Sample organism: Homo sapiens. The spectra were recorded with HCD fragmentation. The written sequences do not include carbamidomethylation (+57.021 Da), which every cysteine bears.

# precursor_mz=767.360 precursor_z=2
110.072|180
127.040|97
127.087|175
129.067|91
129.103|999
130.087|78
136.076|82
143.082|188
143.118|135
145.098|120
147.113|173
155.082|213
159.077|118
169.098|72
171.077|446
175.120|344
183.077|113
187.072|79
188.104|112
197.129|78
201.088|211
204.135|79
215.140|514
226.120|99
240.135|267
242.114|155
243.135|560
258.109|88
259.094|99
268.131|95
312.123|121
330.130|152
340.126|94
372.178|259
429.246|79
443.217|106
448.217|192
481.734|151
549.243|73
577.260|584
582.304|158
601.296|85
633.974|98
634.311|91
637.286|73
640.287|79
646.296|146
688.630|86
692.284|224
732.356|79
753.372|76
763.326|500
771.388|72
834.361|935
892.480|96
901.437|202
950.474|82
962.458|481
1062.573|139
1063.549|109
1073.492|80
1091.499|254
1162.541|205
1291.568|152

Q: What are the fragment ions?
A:
448.217  y4
577.260  y5 +E
692.284  y6 +D
763.326  y7 +A
834.361  y8 +A
962.458  y9 +K
481.734  y9^2+
1091.499  y10 +E
1162.541  y11 +A
1291.568  y12 +E
646.296  y12^2+
243.135  b2 +LE
372.178  b3 +E
443.217  b4 +A
771.388  b7 +EKA
1073.492  y10-H2O
637.286  y12-H2O^2+
753.372  b7-H2O
215.140  a2
143.082  AA internal
159.077  AD-CO internal
183.077  EA-H2O internal
187.072  AD internal
201.088  EA internal
258.109  AAD internal
259.094  EE internal
330.130  EEA internal

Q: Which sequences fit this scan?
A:
* LEEAEKAADESERG: near certain, 99%